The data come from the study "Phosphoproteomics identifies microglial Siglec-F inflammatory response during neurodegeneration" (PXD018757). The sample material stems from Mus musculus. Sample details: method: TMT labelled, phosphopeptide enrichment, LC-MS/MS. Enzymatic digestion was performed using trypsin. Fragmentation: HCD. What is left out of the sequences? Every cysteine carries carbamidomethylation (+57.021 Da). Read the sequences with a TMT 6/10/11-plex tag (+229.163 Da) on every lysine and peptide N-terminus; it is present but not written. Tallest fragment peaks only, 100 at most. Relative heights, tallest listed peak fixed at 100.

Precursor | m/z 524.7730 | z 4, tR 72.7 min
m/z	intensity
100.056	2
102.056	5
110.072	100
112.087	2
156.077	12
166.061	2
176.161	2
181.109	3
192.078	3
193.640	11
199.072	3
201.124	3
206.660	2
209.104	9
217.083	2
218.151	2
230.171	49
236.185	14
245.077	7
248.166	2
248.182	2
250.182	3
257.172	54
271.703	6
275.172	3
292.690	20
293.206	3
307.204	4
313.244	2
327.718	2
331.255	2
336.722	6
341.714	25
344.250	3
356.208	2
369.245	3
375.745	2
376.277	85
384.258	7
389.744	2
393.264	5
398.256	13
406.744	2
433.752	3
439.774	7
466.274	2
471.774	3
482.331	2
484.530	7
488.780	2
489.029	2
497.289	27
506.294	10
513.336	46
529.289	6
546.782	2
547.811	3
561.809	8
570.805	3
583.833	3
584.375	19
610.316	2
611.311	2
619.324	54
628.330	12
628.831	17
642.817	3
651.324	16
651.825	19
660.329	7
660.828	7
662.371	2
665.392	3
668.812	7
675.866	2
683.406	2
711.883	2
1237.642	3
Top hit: RINS(ph)LM(ox)DEDIAHK
Reliability: 99%
Modified residues: phosphorylation on S4 and oxidation on M6
Formula: C80[13C]8H149N22[15N]2O30PS
Theoretical neutral mass: 2095.0539 Da
Precursor error: +4.3 ppm
Observed mass: 2095.063 Da
Peaks accounted for:
110.072: Imm-H
376.277: y1
257.172: y2++
230.171: intact tag
513.336: y2
341.714: b4-H3PO4++
292.690: y3++
584.375: y3
651.825: b9-H3PO4++ M+1
651.324: b9-H3PO4++
398.256: b5-H3PO4++
193.640: b1++
209.104: int(AH)
245.077: int(DE)
529.289: b7-H3PO4++
102.056: Imm-E
307.204: b3++
471.774: b6-H3PO4++
250.182: b2++
181.109: int(AH-CO)
217.083: int(DE-CO)
482.331: b2-NH3
112.087: Imm-R-NH3
406.744: y5++